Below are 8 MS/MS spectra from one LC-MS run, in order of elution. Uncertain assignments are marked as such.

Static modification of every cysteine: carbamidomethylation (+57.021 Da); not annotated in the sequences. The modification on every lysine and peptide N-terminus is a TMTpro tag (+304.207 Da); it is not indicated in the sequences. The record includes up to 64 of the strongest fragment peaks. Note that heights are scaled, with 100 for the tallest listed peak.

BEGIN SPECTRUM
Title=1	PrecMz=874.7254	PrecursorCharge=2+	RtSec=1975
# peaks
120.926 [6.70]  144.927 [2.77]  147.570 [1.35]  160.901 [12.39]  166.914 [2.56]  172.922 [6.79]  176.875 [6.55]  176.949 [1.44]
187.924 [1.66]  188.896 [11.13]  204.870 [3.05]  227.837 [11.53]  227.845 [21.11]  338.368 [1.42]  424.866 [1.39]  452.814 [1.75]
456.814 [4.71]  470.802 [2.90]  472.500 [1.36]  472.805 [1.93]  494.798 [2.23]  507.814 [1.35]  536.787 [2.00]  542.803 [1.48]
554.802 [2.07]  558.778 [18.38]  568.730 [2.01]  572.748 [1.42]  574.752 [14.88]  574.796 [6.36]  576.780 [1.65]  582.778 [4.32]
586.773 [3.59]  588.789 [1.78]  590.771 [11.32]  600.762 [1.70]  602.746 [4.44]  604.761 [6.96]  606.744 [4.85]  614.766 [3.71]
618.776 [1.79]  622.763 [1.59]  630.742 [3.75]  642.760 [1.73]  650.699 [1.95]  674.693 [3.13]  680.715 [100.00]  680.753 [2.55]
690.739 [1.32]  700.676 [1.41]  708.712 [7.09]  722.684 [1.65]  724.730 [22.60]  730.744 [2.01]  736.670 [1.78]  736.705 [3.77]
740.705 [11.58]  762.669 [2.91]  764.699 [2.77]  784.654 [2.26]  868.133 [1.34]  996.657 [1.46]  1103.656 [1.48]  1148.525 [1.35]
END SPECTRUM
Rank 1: none found

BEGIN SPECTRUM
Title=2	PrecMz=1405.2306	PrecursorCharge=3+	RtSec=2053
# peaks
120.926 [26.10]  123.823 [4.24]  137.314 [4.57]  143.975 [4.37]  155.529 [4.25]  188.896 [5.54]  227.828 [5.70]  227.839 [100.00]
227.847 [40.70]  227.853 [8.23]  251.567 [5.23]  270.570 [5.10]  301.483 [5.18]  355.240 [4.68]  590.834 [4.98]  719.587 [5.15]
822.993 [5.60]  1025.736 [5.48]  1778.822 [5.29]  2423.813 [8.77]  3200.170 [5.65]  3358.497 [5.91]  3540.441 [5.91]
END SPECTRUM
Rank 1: no reliable match

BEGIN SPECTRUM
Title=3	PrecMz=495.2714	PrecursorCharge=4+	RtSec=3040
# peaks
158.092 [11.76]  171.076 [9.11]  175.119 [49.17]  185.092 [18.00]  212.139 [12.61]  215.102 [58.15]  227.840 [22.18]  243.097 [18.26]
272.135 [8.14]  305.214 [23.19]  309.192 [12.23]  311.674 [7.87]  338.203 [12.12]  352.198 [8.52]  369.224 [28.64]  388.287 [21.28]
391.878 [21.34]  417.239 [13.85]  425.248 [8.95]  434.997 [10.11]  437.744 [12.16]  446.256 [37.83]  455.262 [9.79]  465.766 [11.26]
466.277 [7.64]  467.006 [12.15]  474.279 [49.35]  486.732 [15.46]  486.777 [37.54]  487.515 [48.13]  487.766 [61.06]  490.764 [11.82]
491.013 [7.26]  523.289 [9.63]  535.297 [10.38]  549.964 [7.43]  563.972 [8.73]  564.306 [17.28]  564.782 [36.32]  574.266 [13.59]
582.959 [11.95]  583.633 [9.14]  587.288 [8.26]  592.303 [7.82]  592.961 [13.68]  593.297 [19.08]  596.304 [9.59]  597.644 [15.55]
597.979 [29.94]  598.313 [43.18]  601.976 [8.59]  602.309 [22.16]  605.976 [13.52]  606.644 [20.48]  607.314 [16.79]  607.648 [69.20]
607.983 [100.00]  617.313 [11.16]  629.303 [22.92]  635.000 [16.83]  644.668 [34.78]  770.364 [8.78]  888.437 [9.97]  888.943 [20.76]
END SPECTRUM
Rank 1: not identified

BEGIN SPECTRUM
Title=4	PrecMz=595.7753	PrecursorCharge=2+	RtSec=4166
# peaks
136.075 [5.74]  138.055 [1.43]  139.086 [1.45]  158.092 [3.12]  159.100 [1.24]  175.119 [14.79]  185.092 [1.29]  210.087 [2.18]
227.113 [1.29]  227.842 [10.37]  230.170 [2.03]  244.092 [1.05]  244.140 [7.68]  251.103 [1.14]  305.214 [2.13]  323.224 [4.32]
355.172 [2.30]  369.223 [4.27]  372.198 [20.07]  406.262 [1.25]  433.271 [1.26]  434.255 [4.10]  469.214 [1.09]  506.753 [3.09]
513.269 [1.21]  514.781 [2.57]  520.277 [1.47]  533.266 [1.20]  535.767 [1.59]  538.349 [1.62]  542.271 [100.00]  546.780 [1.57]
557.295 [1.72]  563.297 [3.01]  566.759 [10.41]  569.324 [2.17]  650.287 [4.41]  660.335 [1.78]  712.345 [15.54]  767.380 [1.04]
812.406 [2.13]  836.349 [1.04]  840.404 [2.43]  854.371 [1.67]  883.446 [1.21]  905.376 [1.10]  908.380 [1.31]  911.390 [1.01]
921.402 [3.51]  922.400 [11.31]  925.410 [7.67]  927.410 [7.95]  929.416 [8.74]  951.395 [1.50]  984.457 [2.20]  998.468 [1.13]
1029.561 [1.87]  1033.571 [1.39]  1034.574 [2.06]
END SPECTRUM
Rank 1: no reliable match

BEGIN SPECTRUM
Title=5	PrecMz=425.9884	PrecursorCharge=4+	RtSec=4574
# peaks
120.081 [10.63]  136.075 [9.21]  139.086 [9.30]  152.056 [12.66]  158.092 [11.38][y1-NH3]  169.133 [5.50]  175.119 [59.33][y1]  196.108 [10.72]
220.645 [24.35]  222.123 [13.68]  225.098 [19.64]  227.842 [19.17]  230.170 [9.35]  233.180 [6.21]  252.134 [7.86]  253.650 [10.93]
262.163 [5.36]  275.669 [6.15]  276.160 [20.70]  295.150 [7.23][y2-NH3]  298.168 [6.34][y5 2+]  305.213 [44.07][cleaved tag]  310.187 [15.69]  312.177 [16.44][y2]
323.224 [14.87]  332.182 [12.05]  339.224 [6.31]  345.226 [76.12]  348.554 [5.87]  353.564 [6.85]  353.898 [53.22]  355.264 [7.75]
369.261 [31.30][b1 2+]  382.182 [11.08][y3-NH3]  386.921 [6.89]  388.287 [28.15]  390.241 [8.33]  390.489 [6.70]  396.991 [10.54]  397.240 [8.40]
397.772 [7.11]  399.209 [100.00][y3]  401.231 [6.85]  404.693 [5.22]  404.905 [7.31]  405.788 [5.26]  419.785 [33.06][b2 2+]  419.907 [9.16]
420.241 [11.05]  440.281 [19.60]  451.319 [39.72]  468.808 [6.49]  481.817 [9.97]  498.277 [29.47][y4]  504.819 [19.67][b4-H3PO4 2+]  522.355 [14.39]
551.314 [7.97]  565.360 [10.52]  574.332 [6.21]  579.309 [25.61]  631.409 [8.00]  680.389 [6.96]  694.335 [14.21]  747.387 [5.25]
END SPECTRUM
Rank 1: KTTS(ph)PVSHR
Assignment confidence: 85%
Close rivals: KTT(ph)SPVSHR - 10%
PTMs: phosphorylation on S4

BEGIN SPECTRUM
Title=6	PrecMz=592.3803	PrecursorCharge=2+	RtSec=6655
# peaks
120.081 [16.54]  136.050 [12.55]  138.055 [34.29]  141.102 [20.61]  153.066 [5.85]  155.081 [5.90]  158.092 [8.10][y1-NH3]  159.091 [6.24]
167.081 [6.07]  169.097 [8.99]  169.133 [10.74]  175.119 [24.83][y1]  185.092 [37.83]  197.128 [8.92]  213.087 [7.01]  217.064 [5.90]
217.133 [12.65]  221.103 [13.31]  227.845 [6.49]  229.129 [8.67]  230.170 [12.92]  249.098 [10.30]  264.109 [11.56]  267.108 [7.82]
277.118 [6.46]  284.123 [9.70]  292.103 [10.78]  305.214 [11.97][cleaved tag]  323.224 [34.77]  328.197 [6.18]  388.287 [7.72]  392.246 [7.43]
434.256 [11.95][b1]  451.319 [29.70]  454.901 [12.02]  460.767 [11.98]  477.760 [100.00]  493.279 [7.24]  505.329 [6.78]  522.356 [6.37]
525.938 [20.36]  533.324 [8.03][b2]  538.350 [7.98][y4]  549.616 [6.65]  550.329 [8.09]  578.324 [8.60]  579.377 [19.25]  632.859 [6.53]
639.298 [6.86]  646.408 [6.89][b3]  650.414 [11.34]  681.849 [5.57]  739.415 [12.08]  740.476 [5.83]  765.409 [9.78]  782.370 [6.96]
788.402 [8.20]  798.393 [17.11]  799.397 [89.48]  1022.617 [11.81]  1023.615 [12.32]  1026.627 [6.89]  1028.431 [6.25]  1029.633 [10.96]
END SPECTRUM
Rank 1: EVLHLLR
Assignment confidence: 30%
Close rivals: another sequence or form - 70%

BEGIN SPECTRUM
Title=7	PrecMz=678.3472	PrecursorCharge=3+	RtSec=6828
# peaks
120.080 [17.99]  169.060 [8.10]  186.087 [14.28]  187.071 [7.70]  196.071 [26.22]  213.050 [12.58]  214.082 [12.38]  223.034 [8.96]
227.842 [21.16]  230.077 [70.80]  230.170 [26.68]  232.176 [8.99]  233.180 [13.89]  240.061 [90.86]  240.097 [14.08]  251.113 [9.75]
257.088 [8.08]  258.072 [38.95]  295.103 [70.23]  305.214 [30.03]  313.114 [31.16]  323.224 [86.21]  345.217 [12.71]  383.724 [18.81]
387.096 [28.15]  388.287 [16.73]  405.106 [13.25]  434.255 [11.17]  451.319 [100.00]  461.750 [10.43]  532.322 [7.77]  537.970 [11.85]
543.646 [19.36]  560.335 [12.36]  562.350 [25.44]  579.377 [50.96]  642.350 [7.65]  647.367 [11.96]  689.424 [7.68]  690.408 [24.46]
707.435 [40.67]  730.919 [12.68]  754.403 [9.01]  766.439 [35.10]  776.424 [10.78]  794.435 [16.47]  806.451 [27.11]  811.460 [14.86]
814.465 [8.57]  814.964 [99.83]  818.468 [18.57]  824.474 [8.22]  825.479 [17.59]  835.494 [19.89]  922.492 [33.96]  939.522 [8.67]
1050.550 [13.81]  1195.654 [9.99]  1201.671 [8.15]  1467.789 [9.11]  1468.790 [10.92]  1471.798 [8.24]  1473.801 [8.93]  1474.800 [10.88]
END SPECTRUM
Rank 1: no peptide assigned

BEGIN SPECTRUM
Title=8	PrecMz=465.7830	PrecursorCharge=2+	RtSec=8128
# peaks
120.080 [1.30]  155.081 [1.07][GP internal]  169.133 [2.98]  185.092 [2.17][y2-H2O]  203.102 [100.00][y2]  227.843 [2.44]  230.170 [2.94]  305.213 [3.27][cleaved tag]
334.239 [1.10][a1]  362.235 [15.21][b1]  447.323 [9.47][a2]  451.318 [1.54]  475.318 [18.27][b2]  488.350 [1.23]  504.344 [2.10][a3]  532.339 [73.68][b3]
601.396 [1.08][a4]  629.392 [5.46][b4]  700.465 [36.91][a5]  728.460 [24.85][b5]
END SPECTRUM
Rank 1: GLGPVPS
Assignment confidence: 75%
Close rivals: another sequence or form - 25%

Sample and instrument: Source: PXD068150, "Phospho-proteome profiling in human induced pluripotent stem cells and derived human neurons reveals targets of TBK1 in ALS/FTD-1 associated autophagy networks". The sample was prepared from Homo sapiens. Peptides were produced with trypsin as the protease. The experiment used HCD for fragmentation.